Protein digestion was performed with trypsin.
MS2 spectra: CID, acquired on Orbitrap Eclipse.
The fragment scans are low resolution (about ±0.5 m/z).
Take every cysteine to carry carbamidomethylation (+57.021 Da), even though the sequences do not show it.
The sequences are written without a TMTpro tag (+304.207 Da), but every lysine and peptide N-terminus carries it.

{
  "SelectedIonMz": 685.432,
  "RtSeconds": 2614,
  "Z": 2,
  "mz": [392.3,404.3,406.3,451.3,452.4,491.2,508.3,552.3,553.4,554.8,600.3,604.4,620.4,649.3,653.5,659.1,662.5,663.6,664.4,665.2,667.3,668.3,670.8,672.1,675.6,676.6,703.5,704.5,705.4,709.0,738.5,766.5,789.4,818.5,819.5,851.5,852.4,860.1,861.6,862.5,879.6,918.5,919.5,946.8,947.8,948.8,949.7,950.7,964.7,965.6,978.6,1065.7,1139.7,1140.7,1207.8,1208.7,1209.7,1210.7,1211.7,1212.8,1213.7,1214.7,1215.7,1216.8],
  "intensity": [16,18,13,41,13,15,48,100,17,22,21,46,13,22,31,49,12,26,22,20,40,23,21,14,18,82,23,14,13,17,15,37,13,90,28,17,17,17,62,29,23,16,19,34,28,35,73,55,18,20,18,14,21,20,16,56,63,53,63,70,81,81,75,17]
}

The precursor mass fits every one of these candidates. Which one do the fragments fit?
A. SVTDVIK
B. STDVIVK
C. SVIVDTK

(C)

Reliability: strong
Fragment assignments: b1+ 392.3, y1+ 451.3, y1+ isotope 452.4, b2+ 491.2, y2+ 552.3, y2+ isotope 553.4, b3+ 604.4, y3+ 667.3, parent-H2O++ 676.6, b4+ 703.5, y4+ 766.5, b5+ 818.5, b5+ isotope 819.5, y5+ 879.6, b6+ 919.5, y6+ 978.6